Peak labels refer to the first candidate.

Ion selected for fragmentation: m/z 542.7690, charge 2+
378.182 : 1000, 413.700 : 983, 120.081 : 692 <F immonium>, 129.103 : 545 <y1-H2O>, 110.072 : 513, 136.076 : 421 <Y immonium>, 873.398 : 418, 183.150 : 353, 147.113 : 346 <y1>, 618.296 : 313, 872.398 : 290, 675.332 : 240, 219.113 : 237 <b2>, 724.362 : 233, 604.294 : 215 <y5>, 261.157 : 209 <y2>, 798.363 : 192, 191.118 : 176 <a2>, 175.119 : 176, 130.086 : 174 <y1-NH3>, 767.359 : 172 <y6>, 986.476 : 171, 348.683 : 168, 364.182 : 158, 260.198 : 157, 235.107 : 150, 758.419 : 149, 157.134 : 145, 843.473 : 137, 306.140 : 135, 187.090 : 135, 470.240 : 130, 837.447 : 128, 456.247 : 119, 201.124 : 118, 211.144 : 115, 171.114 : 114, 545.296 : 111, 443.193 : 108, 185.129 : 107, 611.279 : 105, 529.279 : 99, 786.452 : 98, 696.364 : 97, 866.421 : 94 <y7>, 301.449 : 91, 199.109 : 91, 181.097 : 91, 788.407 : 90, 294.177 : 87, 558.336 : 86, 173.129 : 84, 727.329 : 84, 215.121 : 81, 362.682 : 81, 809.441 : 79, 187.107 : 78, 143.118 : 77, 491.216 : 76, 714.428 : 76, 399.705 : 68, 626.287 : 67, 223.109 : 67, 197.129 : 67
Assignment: FAVYDIDNK, probability 0.99
Molecular formula: C50H73N11O16; Monoisotopic mass: 1083.5237 Da; Error: -0.2 ppm; Explained intensity: 26%; Bond coverage: 5 of 8; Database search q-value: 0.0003; Protein match: Copine-3 (cpne3, F1Q9D2); Residues: 77-85; Taxon: Danio rerio; Measured neutral mass: 1083.523 Da; Order not shown by the fragments: F1-A2, D5-D7

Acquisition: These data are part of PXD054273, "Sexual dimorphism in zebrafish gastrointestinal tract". The sample was taken from Danio rerio. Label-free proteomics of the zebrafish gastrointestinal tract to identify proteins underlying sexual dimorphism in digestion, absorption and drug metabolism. GI tract homogenized in 1% SDS with sonication; proteins run ~2 cm into 12% SDS-PAGE, in-gel reduction, alkylation and trypsin digestion; peptides extracted with formic acid/acetonitrile; label-free LC-MS/MS on Q Exactive HF. Peptides were generated by digestion with trypsin. Instrument and fragmentation method: Q Exactive HF, HCD.